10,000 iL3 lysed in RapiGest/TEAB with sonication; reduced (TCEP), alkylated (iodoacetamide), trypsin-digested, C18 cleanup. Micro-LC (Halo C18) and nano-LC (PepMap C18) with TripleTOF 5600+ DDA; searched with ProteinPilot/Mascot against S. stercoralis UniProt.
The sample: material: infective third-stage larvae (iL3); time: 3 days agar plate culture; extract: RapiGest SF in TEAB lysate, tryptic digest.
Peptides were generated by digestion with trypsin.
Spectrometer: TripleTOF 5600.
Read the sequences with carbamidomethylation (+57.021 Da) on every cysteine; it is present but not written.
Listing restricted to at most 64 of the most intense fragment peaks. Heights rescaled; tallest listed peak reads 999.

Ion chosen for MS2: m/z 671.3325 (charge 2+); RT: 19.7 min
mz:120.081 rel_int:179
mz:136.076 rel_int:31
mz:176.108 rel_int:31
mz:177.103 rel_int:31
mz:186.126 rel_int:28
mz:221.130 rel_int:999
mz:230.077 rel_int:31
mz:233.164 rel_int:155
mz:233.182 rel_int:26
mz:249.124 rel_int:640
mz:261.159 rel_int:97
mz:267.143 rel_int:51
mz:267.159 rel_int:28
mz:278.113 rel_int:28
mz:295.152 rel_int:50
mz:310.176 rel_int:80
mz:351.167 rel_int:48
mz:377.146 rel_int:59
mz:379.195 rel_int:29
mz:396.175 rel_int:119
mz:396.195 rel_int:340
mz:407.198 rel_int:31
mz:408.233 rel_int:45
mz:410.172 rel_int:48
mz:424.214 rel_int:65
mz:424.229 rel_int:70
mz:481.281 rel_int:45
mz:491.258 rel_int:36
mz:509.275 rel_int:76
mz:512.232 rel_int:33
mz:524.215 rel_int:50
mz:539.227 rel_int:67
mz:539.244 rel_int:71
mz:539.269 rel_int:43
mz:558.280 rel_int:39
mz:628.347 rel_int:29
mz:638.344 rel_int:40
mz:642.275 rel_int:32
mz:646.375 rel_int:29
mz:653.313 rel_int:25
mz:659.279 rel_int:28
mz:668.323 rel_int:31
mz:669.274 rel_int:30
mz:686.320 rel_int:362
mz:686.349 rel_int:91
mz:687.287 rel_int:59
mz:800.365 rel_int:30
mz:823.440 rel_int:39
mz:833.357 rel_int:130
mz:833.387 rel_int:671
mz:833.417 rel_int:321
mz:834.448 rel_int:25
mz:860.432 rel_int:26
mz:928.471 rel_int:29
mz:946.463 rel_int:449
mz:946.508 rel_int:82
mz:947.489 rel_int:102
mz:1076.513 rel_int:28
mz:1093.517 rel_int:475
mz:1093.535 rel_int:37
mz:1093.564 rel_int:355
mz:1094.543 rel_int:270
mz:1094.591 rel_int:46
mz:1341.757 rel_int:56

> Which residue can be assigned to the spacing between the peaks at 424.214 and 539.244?
The spacing of 115.030 matches aspartate (D), whose residue mass is 115.027.

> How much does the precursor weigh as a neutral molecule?
1340.650 Da, which is the difference m/z − 1.00728 multiplied by 2.

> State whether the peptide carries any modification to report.
No modification to report.

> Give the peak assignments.
y2 +YK (310.176) | y3 +N (424.214) | y4 +D (539.244) | y5 +F (686.320) | y6 +F (833.387) | y7 +I (946.463) | y8 +F (1093.535) | b2 +TF (249.124) | b3 +F (396.195) | b4 +I (509.275) | y3-NH3 (407.198) | y7-H2O (928.471) | y8-NH3 (1076.513) | b4-H2O (491.258) | b5-H2O (638.344) | a2 (221.130) | a4 (481.281) | internal DN (230.077) | internal FI-CO (233.164) | internal FI (261.159) | internal NY (278.113) | internal FDN (377.146) | internal FFD (410.172) | internal FFDN (524.215) | imm. F (120.081) | imm. Y (136.076)

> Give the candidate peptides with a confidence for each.
TFFIFFDNYK 0.99

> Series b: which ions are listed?
b2, b3 and b4.